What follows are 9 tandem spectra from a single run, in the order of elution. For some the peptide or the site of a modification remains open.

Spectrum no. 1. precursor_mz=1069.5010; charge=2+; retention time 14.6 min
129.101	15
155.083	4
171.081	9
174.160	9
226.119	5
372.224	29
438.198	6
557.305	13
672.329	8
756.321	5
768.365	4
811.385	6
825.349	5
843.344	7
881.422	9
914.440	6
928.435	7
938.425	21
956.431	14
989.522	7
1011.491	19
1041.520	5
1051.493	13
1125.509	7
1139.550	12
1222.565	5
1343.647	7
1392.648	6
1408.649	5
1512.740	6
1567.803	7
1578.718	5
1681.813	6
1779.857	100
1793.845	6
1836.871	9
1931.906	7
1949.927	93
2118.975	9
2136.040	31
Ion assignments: y7 at 811.385, y10 at 1125.509, y11 at 1222.565, b5 at 557.305, b8 at 914.440, b9 at 1011.491, y1-18 at 129.101, b7-17 at 768.365
Top candidate: VREATNNEPWGASSTLM(+15.99)EK at M+2
Match probability: 55%
Other candidates: VREATN(+0.98)NEPWGASSTLM(+15.99)EK at M+1 (5%)
Deamidation and a 13C precursor both add about 1 Da.

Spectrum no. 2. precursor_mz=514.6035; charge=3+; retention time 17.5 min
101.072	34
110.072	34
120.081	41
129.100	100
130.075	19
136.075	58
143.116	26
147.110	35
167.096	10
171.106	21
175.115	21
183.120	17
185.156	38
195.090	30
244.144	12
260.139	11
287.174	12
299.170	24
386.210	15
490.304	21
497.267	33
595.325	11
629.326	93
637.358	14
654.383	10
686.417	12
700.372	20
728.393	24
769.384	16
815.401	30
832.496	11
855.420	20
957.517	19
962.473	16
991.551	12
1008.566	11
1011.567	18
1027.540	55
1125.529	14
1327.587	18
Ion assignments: y5^2 at 287.174, y6 at 686.417, a2 at 244.144, Imm-H at 110.072
Top candidate: DRAEHVM(+15.99)LVDLAR at M+1
Match probability: 45%

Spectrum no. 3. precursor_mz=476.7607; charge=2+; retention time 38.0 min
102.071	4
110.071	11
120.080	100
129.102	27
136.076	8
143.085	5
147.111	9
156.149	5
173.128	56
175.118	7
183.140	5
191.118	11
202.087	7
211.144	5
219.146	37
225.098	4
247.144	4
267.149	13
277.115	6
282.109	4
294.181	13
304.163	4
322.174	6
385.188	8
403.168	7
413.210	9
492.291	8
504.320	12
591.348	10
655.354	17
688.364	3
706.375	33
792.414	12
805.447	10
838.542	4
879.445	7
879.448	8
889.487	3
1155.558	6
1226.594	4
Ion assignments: y1 at 147.111, y2 at 294.181, y4 at 504.320, y5 at 591.348, y6 at 706.375, y7 at 805.447, b2 at 247.144, y1-18 at 129.102, y6-18 at 688.364, a2 at 219.146, int(PL) at 211.144, Imm-F at 120.080
Top candidate: FVDSPLFK
Match probability: 99%
Formula: C47H69N9O12
Termini: one end was not made by the enzyme

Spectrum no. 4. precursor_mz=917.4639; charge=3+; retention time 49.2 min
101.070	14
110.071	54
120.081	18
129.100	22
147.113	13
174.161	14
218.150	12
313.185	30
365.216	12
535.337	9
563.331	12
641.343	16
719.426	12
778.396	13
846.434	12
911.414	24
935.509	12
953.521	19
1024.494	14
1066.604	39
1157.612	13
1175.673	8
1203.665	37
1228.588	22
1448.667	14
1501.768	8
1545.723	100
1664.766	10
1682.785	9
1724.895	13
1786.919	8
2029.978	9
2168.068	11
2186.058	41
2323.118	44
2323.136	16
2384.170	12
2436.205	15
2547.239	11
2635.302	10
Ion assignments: y1 at 147.113, y2 at 218.150, y3 at 365.216, y8 at 911.414, y9 at 1024.494, y11 at 1228.588, y13 at 1448.667, y14 at 1545.723, y15 at 1682.785, y18 at 2029.978, y20 at 2186.058, y21 at 2323.118, y22 at 2436.205, y24 at 2635.302, b3 at 313.185, b5 at 563.331, b7 at 719.426, b9 at 953.521, b10 at 1066.604, b11 at 1203.665, b16 at 1724.895, b22 at 2384.170, y15-18 at 1664.766, y23-17 at 2547.239, b9-18 at 935.509, a5 at 535.337, a11 at 1175.673, Imm-Q at 101.070, Imm-H at 110.071, Imm-F at 120.081
Top candidate: IAQLHGVSFIHPGYGFLSENSEFAK at M+2
Match probability: 99%
Formula: C128H186N32O36

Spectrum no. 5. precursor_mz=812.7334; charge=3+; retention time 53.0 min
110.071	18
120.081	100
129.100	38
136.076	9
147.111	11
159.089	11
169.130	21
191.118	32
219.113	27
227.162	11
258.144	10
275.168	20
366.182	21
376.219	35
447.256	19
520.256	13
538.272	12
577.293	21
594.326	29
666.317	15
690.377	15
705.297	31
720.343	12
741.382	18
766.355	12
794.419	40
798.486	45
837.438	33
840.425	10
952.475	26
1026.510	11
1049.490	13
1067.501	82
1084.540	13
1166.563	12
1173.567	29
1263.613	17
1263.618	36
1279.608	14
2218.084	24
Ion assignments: y5 at 577.293, y6 at 690.377, y7 at 837.438, y8 at 952.475, y9 at 1067.501, y10 at 1166.563, y11 at 1263.618, y20 at 2218.084, b2 at 219.113, b11 at 1173.567, y9-18 at 1049.490, a2 at 191.118, Imm-H at 110.071, Imm-F at 120.081
Top candidate: FADGFLIHSGQPVN(+0.98)DFIETATR
Match probability: 90%
Formula: C110H162N28O35

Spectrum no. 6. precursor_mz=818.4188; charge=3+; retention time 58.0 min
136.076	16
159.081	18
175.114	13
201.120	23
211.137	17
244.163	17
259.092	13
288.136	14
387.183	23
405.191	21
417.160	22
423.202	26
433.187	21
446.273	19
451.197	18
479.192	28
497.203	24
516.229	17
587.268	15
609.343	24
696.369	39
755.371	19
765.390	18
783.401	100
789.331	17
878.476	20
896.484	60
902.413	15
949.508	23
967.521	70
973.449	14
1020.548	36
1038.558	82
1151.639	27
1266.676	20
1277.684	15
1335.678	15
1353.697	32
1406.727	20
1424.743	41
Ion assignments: y2 at 244.163, y6 at 755.371, b11 at 1151.639, Imm-Y at 136.076
Top candidate: SPLPTILVDNTSSEEIANYYPK at M+2
Match probability: 35%

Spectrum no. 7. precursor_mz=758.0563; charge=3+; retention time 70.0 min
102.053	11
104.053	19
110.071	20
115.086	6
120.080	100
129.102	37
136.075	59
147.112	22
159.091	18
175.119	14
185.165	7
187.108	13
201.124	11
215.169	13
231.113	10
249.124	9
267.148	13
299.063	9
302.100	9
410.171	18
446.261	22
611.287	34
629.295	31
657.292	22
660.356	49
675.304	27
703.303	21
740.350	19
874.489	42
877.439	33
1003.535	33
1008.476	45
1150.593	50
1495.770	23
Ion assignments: y1 at 147.112, y4 at 446.261, y6 at 660.356, y8 at 874.489, y9 at 1003.535, y10 at 1150.593, b7 at 877.439, b8 at 1008.476, y1-18 at 129.102, int(DGE) at 302.100, Imm-M at 104.053, Imm-F at 120.080, Imm-Y at 136.075
Top candidate: IKENYTQMIFETIVDGEIK at M+1
Match probability: 90%
Formula: C102H163N23O33S

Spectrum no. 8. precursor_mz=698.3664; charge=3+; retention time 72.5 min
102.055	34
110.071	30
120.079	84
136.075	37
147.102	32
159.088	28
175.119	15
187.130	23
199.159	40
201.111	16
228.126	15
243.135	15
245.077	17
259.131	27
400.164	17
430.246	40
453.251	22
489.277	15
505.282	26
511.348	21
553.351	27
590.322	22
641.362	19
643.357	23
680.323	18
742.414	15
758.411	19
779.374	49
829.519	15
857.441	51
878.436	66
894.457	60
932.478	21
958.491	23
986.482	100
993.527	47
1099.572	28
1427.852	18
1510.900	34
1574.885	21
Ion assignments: y7 at 894.457, y8 at 993.527, b5 at 641.362, b6 at 742.414, b7 at 857.441, b8 at 986.482, b9 at 1099.572, a8 at 958.491, Imm-E at 102.055, Imm-Y at 136.075
Top candidate: RIEELTDEIVDELNYLK at M+1
Match probability: 90%
Formula: C92H150N22O33

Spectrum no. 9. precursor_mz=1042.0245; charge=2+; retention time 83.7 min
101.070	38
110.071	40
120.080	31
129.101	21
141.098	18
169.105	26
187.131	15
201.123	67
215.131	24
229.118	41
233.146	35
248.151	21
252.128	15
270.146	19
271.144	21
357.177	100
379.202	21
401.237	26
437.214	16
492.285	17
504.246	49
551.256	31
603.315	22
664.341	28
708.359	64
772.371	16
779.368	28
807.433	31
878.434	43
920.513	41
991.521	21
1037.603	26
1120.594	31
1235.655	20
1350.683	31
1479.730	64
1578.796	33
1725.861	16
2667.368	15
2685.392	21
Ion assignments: y3 at 379.202, y4 at 492.285, y6 at 708.359, y7 at 807.433, y8 at 920.513, y11 at 1235.655, y12 at 1350.683, y13 at 1479.730, y14 at 1578.796, y15 at 1725.861, b2 at 229.118, b3 at 357.177, b4 at 504.246, b5 at 603.315, y1-18 at 129.101, a2 at 201.123, Imm-Q at 101.070, Imm-F at 120.080
Top candidate: DIQFVEDN(+0.98)SLLVSEIMTK at M+1
Match probability: 90%
Formula: C91H148N20O33S

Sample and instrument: The peptides come from proteins digested with trypsin.